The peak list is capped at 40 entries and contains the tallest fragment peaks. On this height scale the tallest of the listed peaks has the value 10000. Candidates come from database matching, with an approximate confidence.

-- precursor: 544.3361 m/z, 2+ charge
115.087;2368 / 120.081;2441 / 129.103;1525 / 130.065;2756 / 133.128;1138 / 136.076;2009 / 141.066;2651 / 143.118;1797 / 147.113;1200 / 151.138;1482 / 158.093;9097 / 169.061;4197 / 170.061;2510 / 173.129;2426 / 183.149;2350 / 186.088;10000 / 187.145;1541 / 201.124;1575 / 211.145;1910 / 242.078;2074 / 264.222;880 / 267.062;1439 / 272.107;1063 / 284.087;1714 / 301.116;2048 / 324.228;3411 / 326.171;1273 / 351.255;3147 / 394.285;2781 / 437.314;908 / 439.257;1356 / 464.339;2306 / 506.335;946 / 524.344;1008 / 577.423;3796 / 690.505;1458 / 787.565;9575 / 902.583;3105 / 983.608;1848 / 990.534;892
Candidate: NADPILISLK(+4)
Confidence in the match: 99%
Share of listed intensity explained: 72%
Measured neutral mass: 1086.658 Da
Order not fixed by the main ion series: N1-A2
Ions assigned:
- 133.13: y1-H2O
- 151.14: y1
- 158.09: a2
- 169.06: b2-NH3
- 173.13: int. IS-CO
- 183.15: int. PI-CO
- 186.09: b2
- 201.12: int. IS
- 211.15: int. PI
- 264.22: y2
- 284.09: b3-NH3
- 301.12: b3
- 324.23: int. PIL
- 326.17: int. DPI
- 351.26: y3
- 394.29: y7^2
- 437.31: int. PILI
- 439.26: int. DPIL
- 464.34: y4
- 524.34: int. PILIS
- 577.42: y5
- 690.51: y6
- 787.57: y7
- 902.58: y8

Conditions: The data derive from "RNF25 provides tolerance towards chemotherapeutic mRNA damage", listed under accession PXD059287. Organism of origin: Homo sapiens. Recorded for this sample: strain: HAP1; material: cells; dose: 5 µM; time: 4 hours; extract: diGly (ubiquitin remnant) peptide enrichment. The digesting enzyme was trypsin. The fragmentation method was HCD, and the measurements were made on Q Exactive Plus.